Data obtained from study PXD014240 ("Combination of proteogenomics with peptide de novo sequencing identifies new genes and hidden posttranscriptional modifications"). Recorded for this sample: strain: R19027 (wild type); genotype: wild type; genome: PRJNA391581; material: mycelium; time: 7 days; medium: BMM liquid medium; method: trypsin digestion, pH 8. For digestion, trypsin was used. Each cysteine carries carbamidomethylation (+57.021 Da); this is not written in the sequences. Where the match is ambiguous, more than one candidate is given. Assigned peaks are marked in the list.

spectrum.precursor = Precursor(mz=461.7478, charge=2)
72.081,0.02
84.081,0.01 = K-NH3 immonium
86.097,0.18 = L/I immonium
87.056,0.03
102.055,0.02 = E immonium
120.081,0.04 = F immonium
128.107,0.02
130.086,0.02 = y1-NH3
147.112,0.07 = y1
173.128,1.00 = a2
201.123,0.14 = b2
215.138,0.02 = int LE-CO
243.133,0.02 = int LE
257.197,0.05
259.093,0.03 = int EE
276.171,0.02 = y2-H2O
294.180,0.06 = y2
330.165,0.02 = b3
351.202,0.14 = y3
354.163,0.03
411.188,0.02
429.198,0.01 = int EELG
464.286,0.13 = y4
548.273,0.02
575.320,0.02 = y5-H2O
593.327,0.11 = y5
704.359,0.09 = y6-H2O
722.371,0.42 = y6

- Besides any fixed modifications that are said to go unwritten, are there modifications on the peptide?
  None to report.

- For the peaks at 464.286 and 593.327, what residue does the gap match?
  The spacing of 129.041 matches glutamate (E), whose residue mass is 129.043.

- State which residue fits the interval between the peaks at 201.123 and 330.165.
  They sit 129.042 apart, and that matches glutamate (E) (residue mass 129.043).

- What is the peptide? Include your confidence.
  SLEELGFK
Certainty: 99%

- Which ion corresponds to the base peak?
  The peak at m/z 173.128 is assigned to a2, which represents the first 2 residues (SL), charge 1+, minus CO.

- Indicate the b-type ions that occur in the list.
  b2 and b3.

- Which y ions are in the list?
  y1, y2, y3, y4, y5 and y6.

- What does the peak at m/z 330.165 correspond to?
  m/z 330.165 is assigned as b3, that is, the first 3 residues (SLE), charge 1+.